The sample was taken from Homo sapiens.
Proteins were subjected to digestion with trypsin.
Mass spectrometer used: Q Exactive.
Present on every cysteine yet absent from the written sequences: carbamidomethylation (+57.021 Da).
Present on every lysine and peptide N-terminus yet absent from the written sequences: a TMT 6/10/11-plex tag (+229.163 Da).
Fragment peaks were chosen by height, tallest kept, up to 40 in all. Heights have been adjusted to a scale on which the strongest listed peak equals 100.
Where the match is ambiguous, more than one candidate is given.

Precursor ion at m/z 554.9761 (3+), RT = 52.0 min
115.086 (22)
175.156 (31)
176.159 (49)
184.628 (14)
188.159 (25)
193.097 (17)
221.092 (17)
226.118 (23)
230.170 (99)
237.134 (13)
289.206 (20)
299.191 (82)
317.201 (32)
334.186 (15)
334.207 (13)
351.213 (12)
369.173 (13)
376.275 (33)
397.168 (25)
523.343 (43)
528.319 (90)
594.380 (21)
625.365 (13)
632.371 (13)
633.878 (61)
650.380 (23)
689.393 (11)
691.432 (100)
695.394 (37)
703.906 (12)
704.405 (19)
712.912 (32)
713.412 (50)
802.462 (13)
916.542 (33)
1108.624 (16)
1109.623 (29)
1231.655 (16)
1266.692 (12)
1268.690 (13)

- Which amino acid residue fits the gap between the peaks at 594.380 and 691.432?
  The spacing comes out at 97.052. That corresponds to proline (P), residue mass 97.053.

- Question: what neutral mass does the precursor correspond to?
  1661.906 Da, calculated as (m/z − 1.00728) × 3.

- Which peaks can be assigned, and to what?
  230.170 tag ion
351.213 int(PPR)
369.173 a1
376.275 y1
397.168 b1
523.343 y2
594.380 y3
625.365 y9-NH3++
633.878 y9++
691.432 y4
802.462 y5-NH3
916.542 y6

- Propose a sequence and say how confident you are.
  S[Phospho]PPRPQPAFK, 99%